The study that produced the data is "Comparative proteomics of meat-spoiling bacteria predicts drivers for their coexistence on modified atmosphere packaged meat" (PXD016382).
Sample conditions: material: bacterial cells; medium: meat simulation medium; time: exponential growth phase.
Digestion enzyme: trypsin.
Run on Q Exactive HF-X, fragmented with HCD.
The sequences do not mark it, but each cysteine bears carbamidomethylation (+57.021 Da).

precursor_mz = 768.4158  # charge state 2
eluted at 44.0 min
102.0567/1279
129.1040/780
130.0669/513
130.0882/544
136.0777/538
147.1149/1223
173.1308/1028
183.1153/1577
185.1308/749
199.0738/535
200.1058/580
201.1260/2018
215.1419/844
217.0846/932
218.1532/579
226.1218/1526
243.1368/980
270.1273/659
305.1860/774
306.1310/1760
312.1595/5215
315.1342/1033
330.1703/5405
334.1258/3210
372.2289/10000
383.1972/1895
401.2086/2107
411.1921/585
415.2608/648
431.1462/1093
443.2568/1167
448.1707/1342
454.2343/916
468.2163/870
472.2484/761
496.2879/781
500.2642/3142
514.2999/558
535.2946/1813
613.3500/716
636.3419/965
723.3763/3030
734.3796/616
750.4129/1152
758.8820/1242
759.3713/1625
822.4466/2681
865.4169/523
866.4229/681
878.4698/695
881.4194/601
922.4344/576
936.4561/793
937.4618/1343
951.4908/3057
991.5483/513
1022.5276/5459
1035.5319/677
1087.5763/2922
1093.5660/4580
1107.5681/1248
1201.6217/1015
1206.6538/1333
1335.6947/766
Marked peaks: y3 at 372.2289 | y9 at 1022.5276 | b3 at 330.1703 | b3-H2O at 312.1595 | y10 at 1093.5660 | y8 at 951.4908 | y6 at 723.3763 | y7 at 822.4466 | internal SELA at 401.2086 | b2 at 201.1260 | y4 at 535.2946 | b2-H2O at 183.1153 | internal PQ at 226.1218 | y11 at 1206.6538 | immonium E at 102.0567 | y1 at 147.1149 | b4 at 443.2568 | a2 at 173.1308 | internal EL at 243.1368 | y5 at 636.3419 | internal SE at 217.0846 | internal EL-CO at 215.1419 | b5-H2O at 496.2879 | y1-H2O at 129.1040 | y12 at 1335.6947 | internal LA at 185.1308 | a4 at 415.2608 | y1-NH3 at 130.0882 | immonium Y at 136.0777 | internal SE-H2O at 199.0738
Proposed peptides:
1. LSELAAEVSTYPQK [0.99]
Modifications: none | Formula: C68H110N16O24 | Monoisotopic mass: 1534.7879 Da | Mass error: +19.0 ppm | Share of listed intensity explained: 63% | Bonds covered: 11 of 13 | Protein match: Phosphoglucosamine mutase (glmM, A0A2R7ZWE5) | Protein positions: 362-375
Probable co-eluting peptide: QADIGIAMGSGTDVAK (2+), giving b2 at 200.1058 | y2 at 218.1532 | b3 at 315.1342 | y8 at 734.3796 | y9 at 865.4169 | y10 at 936.4561